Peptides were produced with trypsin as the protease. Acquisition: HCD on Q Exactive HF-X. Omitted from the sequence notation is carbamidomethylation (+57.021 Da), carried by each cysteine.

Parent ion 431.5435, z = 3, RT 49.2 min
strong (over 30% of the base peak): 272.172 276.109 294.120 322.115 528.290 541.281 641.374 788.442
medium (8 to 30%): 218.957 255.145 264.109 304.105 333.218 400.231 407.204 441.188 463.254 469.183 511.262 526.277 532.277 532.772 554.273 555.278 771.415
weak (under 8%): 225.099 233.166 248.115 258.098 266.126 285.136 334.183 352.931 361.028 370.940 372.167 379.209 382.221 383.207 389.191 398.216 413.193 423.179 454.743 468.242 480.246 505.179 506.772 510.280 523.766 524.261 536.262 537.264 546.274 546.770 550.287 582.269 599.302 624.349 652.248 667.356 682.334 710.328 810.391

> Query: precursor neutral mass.
1291.609 Da; that is (m/z − 1.00728) times 3.

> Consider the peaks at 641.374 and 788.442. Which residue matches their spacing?
Taking the difference yields 147.068, in agreement with phenylalanine (F), residue mass 147.068.

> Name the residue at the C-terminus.
Arginine (R)

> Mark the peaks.
272.172 -> y_2 +PR, 400.231 -> y_3 +Q, 528.290 -> y_4 +Q, 641.374 -> y_5 +L, 788.442 -> y_6 +F, 463.254 -> y_7(2+) +H, 506.772 -> y_8(2+) +S, 505.179 -> b_4, 652.248 -> b_5 +F, 255.145 -> y_2-17, 382.221 -> y_3-18, 383.207 -> y_3-17, 510.280 -> y_4-18, 511.262 -> y_4-17, 624.349 -> y_5-17, 771.415 -> y_6-17, 454.743 -> y_7-17(2+), 541.281 -> y_9-98(2+), 407.204 -> b_4-98, 554.273 -> b_5-98, 667.356 -> b_6-98, 334.183 -> b_6-98(2+), 398.216 -> b_7-98(2+), 225.099 -> int. SH, 285.136 -> int. HF, 372.167 -> int. SHF, 526.277 -> int. HFLQ

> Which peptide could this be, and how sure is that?
IS(ph)SHFLQQPR (85%); ISS(ph)HFLQQPR (10%)

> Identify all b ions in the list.
b4 and b5.

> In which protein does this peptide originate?
Germinal center-associated signaling and motility protein (GCSAM, Q8N6F7), residues 156 to 165.

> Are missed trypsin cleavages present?
No, none.